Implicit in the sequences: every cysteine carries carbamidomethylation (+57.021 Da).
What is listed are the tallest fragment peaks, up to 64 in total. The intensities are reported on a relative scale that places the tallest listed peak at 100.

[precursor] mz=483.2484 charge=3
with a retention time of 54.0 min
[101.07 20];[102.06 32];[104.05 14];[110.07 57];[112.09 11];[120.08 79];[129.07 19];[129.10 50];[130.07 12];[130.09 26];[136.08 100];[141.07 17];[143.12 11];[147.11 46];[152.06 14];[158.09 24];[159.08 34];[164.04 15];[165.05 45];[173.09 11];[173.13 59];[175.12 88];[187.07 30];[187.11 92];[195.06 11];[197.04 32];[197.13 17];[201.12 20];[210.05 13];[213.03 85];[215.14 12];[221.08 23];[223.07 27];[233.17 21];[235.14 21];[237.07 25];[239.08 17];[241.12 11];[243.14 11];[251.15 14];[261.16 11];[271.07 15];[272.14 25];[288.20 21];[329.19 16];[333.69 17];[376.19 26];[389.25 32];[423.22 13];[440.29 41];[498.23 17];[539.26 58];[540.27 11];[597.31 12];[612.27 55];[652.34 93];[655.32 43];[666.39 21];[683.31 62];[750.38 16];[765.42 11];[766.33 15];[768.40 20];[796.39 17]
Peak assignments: 175.12 y1 +R | 376.19 y3 +SN | 539.26 y4 +Y | 652.34 y5 +L | 765.42 y6 +I | 272.14 b2 +RD | 498.23 b4 +PE | 612.27 b5 +N | 683.31 b6 +A | 796.39 b7 +I | 158.09 y1-NH3 | 655.32 a6 | 768.40 a7 | 102.06 Imm-E | 112.09 Imm-R-NH3 | 136.08 Imm-Y
Potential peptides:
1. RDPENAILYSNR	99%
PTMs: none | Precursor error: +1.3 ppm | Explained intensity: 35% | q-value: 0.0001 | From protein: Stress-induced-phosphoprotein 1 (sti-1, O16259) | Protein's organism: Caenorhabditis elegans | Measured neutral mass: 1446.723 Da | Order taken from the database: R1-D2, P3-E4, S10-N11

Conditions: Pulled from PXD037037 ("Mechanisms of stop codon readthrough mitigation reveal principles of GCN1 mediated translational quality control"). Species in the dataset: Caenorhabditis elegans and Homo sapiens. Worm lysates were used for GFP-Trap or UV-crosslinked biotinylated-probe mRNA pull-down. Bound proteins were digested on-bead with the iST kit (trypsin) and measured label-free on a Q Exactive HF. The protease here was trypsin. MS/MS on Q Exactive HF, fragmentation by HCD.